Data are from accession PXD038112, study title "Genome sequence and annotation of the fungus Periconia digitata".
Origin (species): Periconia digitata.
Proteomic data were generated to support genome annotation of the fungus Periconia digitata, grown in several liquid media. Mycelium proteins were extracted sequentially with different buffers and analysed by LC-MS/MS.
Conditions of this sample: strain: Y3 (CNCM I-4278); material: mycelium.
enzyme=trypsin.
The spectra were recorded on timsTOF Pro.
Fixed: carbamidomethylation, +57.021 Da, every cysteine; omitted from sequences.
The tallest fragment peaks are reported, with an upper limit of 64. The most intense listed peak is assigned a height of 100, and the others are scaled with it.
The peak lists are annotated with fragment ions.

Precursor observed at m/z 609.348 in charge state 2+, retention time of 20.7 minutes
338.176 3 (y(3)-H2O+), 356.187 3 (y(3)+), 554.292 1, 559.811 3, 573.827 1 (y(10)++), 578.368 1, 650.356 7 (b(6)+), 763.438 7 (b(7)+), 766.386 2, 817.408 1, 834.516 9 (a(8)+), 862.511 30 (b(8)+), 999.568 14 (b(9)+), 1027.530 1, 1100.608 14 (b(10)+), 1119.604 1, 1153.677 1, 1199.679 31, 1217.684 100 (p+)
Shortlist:
1. APIRPDIVHTV [99%]
Matched intensity: 81% | Source protein: Large ribosomal subunit protein uL4 C-terminal domain-containing protein (PDIGIT_LOCUS6252, A0A9W4XLS6) | Cleavage: one end was not made by the enzyme